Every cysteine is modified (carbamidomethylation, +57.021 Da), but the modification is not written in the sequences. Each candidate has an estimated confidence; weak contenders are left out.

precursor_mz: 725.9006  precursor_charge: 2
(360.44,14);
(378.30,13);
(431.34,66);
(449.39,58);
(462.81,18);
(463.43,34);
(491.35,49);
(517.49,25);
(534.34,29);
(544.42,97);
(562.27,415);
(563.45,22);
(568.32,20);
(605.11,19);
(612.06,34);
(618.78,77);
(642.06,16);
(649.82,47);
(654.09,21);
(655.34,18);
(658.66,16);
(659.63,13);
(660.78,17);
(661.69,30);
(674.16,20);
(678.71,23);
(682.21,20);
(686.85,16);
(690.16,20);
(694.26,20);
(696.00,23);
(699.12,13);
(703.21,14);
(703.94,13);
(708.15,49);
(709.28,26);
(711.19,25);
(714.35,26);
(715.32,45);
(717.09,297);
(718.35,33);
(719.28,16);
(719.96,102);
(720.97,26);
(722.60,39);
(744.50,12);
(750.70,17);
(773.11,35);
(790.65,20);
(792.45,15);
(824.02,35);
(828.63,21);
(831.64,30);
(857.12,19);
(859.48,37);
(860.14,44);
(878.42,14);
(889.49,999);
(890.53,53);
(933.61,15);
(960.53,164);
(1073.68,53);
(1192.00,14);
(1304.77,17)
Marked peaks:
889.49	y8
562.27	b5
717.09	precursor-H2O++
960.53	y9
544.42	b5-H2O
618.78	y11++
890.53	y8 iso1
1073.68	y10
491.35	b4
463.43	a4
534.34	a5
563.45	b5 iso1
ID: ITYIAPPGQYSLK, 50%; alternatively ITYIAPPGQYSIK, 50%
The I/L forms fit the peaks equally well.
Observed mass: 1449.787 Da

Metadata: enzyme=trypsin. Data were collected on LTQ Orbitrap. The fragment scans are low resolution (about ±0.5 m/z).